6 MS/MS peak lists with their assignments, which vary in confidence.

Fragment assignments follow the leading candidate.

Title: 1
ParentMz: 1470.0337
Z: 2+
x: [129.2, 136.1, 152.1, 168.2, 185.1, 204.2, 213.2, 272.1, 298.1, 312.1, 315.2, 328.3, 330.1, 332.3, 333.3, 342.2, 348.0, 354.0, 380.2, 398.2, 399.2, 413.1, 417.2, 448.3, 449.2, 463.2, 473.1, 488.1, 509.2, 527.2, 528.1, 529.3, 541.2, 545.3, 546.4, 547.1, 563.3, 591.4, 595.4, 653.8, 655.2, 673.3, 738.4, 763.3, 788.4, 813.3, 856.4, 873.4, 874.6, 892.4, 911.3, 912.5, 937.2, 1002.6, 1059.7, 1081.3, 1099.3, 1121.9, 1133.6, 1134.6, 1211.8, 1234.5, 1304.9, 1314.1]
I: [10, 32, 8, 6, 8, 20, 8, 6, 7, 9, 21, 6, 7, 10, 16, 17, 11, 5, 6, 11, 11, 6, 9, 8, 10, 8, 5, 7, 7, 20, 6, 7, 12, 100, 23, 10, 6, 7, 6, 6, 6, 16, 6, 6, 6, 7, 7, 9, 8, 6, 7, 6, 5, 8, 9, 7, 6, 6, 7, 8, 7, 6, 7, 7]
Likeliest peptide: no peptide assigned

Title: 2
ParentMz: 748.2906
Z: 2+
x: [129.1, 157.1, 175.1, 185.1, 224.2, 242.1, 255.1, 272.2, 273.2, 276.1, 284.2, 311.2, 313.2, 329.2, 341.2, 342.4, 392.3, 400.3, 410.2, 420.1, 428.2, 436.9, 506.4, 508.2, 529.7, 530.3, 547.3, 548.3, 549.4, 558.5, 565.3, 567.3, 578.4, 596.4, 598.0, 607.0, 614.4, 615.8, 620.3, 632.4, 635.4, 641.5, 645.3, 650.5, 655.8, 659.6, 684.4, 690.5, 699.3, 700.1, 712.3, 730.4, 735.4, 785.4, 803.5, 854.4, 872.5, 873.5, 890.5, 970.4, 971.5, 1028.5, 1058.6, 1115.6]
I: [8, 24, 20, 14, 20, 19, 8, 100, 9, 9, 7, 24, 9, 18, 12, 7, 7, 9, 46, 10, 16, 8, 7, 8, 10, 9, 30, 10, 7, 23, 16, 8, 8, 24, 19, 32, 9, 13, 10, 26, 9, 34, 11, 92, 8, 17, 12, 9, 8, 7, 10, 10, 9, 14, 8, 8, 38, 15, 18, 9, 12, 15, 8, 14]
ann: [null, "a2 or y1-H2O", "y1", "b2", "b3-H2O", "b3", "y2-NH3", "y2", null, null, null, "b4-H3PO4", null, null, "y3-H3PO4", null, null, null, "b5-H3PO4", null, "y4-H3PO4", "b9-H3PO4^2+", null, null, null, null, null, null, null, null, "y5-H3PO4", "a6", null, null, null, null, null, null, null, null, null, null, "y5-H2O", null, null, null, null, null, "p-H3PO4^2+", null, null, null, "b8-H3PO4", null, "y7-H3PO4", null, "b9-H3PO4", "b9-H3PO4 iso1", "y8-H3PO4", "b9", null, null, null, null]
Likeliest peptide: SPGS(+79.97)VSTHHSS(+79.97)PR (prob. 65%); or SPGSVS(+79.97)THHSS(+79.97)PR (prob. 10%); or S(+79.97)PGSVSTHHSS(+79.97)PR (prob. 10%); or something else (prob. 15%)

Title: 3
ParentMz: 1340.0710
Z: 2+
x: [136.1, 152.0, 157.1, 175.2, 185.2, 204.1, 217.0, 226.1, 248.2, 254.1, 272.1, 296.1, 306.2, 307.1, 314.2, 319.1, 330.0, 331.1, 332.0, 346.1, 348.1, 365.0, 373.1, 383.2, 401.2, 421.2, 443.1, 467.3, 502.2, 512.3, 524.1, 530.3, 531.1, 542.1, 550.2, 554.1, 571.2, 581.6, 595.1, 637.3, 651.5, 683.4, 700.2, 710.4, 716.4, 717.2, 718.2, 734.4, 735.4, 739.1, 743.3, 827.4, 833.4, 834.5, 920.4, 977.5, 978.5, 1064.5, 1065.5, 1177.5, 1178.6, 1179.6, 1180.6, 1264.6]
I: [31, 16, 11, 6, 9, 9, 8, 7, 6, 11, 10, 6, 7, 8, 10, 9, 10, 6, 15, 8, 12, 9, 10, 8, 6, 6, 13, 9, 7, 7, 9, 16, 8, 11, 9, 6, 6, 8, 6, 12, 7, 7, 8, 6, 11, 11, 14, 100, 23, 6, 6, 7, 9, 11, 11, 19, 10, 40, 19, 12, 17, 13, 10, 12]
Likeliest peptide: not identified

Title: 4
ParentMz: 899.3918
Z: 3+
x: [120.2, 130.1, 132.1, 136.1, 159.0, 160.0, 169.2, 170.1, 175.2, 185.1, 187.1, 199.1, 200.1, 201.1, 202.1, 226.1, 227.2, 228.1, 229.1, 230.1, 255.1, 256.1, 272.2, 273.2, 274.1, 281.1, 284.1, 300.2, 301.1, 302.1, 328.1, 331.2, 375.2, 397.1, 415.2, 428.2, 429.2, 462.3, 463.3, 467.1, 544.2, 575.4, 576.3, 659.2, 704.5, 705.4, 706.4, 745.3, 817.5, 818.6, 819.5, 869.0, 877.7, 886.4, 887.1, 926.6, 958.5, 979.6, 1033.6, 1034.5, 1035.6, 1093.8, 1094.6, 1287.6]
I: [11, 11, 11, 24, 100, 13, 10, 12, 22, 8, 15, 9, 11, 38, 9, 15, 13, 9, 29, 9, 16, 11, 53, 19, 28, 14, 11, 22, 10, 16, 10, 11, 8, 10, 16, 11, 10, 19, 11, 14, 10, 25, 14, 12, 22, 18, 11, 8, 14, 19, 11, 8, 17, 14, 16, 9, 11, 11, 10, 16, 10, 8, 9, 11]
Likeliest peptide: unassigned

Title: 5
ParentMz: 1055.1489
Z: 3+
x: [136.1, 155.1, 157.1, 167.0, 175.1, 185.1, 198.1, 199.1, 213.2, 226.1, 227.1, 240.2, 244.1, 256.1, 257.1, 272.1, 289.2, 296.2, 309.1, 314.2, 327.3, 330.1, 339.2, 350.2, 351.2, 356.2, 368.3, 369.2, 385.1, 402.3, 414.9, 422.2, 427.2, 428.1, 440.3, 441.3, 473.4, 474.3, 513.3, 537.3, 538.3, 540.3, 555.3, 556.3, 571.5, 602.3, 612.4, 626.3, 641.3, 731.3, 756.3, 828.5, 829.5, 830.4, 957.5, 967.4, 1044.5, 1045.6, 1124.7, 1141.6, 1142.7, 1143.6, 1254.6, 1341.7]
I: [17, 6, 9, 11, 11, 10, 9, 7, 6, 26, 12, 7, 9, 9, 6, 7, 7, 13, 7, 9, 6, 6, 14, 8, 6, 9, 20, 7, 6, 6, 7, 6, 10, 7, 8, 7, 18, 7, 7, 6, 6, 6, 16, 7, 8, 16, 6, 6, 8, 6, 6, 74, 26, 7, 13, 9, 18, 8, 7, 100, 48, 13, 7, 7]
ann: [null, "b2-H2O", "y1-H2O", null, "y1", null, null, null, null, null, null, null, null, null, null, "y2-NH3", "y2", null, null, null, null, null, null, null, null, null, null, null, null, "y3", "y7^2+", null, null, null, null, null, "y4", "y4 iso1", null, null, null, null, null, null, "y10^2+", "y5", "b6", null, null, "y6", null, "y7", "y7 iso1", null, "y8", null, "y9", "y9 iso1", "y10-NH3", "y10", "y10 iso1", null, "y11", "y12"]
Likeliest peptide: ATTPQLT(+79.97)DVSEDLDQQSLPSEPEEALNR (prob. 30%); or ATTPQLTDVS(+79.97)EDLDQQSLPSEPEEALNR (prob. 25%); or ATT(+79.97)PQLTDVSEDLDQQSLPSEPEEALNR (prob. 15%); or ATTPQLTDVSEDLDQQS(+79.97)LPSEPEEALNR (prob. 10%); or something else (prob. 20%)

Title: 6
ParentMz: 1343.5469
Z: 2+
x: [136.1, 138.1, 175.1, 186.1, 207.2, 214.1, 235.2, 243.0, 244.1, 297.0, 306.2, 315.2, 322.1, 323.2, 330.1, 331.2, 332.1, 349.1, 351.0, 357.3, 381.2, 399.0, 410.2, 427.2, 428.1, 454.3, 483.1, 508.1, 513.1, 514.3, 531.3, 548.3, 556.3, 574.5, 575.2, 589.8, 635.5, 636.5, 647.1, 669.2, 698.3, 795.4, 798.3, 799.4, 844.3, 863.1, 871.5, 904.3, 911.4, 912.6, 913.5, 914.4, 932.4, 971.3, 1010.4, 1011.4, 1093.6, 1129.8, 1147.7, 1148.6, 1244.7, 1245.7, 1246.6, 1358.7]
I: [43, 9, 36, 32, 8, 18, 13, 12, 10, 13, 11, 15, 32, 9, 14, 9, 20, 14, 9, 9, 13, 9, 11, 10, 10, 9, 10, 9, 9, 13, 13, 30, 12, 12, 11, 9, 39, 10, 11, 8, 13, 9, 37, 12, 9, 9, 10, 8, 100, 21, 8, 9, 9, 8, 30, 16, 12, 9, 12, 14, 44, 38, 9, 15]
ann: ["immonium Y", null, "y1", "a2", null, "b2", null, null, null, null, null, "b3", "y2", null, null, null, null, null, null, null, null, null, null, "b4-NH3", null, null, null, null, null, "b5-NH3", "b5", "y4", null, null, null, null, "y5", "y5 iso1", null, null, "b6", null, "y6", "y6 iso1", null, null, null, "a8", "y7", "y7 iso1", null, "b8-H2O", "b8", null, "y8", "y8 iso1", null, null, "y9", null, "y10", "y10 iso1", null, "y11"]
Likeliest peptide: NVTESS(+79.97)SFS(+79.97)GGDNPHVLYSPEFR (prob. 35%); or NVTESS(+79.97)S(+79.97)FSGGDNPHVLYSPEFR (prob. 30%); or NVTESSS(+79.97)FS(+79.97)GGDNPHVLYSPEFR (prob. 10%); or NVTES(+79.97)SSFS(+79.97)GGDNPHVLYSPEFR (prob. 5%); or something else (prob. 20%)

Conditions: Source organism: Mus musculus. Data were collected on Orbitrap Fusion Lumos. Fragment m/z values are accurate only to about 0.5.